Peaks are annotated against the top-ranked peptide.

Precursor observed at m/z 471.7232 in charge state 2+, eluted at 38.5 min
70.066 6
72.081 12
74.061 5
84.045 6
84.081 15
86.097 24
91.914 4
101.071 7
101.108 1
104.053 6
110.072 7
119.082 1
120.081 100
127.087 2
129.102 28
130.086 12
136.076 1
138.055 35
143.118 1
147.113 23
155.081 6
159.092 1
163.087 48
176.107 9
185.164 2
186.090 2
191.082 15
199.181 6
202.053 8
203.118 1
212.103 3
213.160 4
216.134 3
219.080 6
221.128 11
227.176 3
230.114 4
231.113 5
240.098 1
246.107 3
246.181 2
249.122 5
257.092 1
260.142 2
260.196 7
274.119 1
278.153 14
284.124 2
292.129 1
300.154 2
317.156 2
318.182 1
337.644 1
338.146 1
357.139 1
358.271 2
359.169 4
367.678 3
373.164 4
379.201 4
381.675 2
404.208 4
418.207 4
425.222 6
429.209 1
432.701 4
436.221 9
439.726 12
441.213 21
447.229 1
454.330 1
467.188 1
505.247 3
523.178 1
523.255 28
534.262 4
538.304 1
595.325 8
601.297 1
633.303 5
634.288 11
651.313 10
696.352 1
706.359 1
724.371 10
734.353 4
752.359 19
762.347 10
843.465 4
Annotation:
  120.081 immonium F
  163.087 a1
  523.255 y5
  129.102 y1-18
  147.113 y1
  752.359 y7
  84.081 immonium K-17
  191.082 b1
  278.153 y2
  130.086 y1-17
  634.288 y6-17
  651.313 y6
  436.221 y4
  101.071 immonium Q
  84.045 immonium Q-17
  104.053 immonium M
  633.303 y6-18
  74.061 immonium T
  230.114 int(TQ)
  734.353 y7-18
  379.201 y3
  418.207 y4-18
  367.678 y7-18^2
  212.103 int(TQ-18)
  505.247 y5-18
  246.107 int(SGT)
  317.156 y6-18^2
  260.142 y2-18
  292.129 b2
  274.119 b2-18
  101.108 immonium K
Putative IDs: {"[Carbamyl]-FTQSGTMK": "firm, 99%"}
Modifications: carbamylation on the N-terminus
Chemical formula: C39H63N11O14S
Precursor error: +4.4 ppm
Explained intensity: 58%
Measured neutral mass: 941.432 Da

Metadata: The sample was taken from Homo sapiens. Experimental condition: strain: U2OS; treatment: hydroxyurea; time: 24 h; extract: His10-SUMO-2 conjugate purification (denaturing). The proteins had been digested by trypsin. The technique used to fragment the peptides was HCD.